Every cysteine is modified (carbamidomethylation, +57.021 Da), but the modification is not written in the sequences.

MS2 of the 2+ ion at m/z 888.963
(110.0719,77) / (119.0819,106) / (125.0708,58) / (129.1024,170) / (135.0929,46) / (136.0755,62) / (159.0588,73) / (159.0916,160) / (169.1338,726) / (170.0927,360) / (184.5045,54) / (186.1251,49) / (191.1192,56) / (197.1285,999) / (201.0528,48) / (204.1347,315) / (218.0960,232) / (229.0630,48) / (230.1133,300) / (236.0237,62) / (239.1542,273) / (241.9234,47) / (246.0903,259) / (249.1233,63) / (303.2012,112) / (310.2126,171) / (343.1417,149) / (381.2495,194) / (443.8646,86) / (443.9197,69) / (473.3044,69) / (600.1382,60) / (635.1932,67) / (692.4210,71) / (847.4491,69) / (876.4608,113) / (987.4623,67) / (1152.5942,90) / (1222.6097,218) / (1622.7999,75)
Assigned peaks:
204.1347 y2
303.2012 y3
473.3044 y5
876.4608 y9
1222.6097 y12
246.0903 b2
343.1417 b3
129.1024 y1-18
229.0630 b2-17
218.0960 a2
310.2126 internal PVI
381.2495 internal PVIA
Match: NMPVIAFQGTNMGLVGK - 0.90
PTMs: none | Theoretical neutral mass: 1775.9062 Da | Cleavages seen: 7 of 16 | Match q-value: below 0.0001 | Protein: Cell shape-determining protein MreC (mreC, A0A0B7GW27) | Residues: 148-164 | Precursor neutral mass: 1775.911 Da | Residues whose order the peaks leave open: N1-M2, V4-I5, A6-Q8, G9-M12, G13-L14, G16-K17

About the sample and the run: Sample details: material: cell pellet. Digestion enzyme: trypsin. Source instrument: Q Exactive.